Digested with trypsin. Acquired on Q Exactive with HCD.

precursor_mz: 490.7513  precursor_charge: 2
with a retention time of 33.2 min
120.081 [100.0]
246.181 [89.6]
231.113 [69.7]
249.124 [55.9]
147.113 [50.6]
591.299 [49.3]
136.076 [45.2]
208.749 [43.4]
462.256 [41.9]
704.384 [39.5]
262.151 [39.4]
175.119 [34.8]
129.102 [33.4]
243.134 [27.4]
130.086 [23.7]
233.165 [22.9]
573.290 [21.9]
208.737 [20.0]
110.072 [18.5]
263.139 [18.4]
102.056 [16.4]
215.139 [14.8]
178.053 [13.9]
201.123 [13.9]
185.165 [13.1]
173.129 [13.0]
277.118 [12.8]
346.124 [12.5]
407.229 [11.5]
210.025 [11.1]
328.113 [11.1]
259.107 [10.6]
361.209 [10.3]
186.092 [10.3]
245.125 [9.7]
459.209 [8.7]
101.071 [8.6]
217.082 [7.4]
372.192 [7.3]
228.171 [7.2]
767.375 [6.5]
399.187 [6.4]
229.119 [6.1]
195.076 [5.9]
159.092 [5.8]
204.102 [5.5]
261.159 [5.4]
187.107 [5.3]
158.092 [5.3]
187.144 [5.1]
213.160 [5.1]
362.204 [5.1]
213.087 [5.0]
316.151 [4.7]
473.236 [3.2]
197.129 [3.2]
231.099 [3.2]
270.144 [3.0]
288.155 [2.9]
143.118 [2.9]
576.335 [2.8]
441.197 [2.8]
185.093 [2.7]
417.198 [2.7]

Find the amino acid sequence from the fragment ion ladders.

The precursor, m/z 490.7513 with charge state 2+, has neutral mass 979.488 Da.

y series from the C-terminal end, starting value H2O + H+ (19.018):
y1 147.113: +128.095 = K
y2 246.181: +99.068 = V
y3 361.209: +115.028 = D
y4 462.256: +101.047 = T
y5 591.299: +129.043 = E
y6 704.384: +113.085 = L/I
Intact peptide (MH+) less the final y ion: 276.11 = a gap (could be E + F, in either order)

Result: [gap 276.11]LETDVK, incomplete where a mass is shown. L stands for leucine or isoleucine, which have the same mass.

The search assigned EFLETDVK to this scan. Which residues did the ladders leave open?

276.11 = EF (calculated 276.111)
Peptide mass: 979.486 Da (calculated).

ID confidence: near certain
Annotation:
mz,ion
147.113,y1
246.181,y2
361.209,y3
462.256,y4
591.299,y5
704.384,y6
277.118,b2
129.102,y1-H2O
130.086,y1-NH3
228.171,y2-H2O
573.290,y5-H2O
259.107,b2-H2O
372.192,b3-H2O
102.056,a1
249.124,a2
362.204,a3
213.087,ET-H2O internal
215.139,LE-CO internal
217.082,TD internal
231.099,ET internal
233.165,FL-CO internal
243.134,LE internal
261.159,FL internal
316.151,TDV internal
328.113,ETD-H2O internal
346.124,ETD internal
459.209,LETD internal
120.081,immonium F